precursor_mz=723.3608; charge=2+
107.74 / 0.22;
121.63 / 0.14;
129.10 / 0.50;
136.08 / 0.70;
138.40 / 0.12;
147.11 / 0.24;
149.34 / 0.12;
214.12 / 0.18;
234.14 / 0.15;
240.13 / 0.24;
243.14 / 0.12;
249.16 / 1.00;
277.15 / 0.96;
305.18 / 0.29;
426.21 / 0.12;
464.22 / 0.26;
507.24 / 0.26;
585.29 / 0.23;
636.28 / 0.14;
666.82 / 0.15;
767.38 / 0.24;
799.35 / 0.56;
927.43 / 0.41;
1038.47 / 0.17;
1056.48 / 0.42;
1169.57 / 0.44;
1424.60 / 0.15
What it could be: {"LYIEKYESDASK": "near certain"}
Modified residues: none; Precursor mass error: -1.1 ppm; Intensity explained: 82%; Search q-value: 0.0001; Organism: Aspergillus brasiliensis; Stretches of unproven order: S8-D9
Identified fragments:
y1-H2O: 129.10
Y immonium: 136.08
y1: 147.11
y2: 234.14
internal IE: 243.14
a2: 249.16
b2: 277.15
y3: 305.18
y8^2: 464.22
y5: 507.24
y10^2: 585.29
y6: 636.28
y11^2: 666.82
y7: 799.35
y8: 927.43
y9-H2O: 1038.47
y9: 1056.48
y10: 1169.57

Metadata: The specimen is from Aspergillus brasiliensis CBS 101740. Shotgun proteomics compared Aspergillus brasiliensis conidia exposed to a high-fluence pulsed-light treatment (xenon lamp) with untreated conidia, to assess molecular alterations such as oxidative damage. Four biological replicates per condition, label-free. Protease for the digest: trypsin. Instrument: Q Exactive HF.